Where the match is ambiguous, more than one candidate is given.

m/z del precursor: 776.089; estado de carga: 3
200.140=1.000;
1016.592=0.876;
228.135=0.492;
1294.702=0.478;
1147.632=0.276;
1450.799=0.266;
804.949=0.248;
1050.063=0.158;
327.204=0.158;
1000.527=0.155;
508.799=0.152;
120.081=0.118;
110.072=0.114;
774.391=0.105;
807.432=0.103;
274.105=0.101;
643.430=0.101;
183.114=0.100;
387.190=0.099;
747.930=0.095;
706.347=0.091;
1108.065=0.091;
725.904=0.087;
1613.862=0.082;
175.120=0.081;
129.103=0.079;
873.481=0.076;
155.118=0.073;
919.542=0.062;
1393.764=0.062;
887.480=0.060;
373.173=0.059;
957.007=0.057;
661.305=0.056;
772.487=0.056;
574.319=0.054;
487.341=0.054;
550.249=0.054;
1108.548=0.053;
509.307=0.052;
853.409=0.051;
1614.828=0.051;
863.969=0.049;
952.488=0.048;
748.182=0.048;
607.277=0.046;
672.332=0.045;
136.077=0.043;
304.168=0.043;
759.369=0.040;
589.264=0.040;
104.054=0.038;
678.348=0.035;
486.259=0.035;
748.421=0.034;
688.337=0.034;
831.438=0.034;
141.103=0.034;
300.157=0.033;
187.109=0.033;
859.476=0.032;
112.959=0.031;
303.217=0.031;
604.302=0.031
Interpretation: NIVSGELYGVFMPFEGVAIKR [very high, 99%]
PTMs: none | Chemical formula: C108H168N26O29S | Share of listed intensity explained: 72% | Backbone bonds with an ion: 15 of 20 | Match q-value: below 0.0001 | Protein: DNA-binding protein, putative (DVU_0682, Q72E96) | Species: Nitratidesulfovibrio vulgaris | Order not fixed by the main ion series: N1-I2, G5-E6, F14-E15, G16-V17, A18-I19
Peaks accounted for: imm M at 104.054; imm F at 120.081; imm Y at 136.077; y1 at 175.120; internal VS at 187.109; a2 at 200.140; b2 at 228.135; internal SGE at 274.105; internal GEL at 300.157; y2 at 303.217; internal GVF at 304.168; b3 at 327.204; internal VSGE at 373.173; internal SGEL at 387.190; y4 at 487.341; y9^2+ at 508.799; y10^2+ at 574.319; y6 at 643.430; y13^2+ at 725.904; y14^2+ at 807.432; y15^2+ at 863.969; y8 at 919.542; y17^2+ at 957.007; y18^2+ at 1000.527; y9 at 1016.592; y19^2+ at 1050.063; y10 at 1147.632; y11 at 1294.702; y12 at 1393.764; y13 at 1450.799; y14 at 1613.862

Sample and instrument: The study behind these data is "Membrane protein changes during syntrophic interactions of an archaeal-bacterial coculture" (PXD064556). Organisms in this study: Nitratidesulfovibrio vulgaris str. Hildenborough and Methanococcus maripaludis S2. The sample: material: whole cells; medium: CCMA medium, anaerobic, 37 °C; time: stationary phase. Enzyme used for proteolysis: trypsin. Acquisition: HCD on Orbitrap Exploris 480.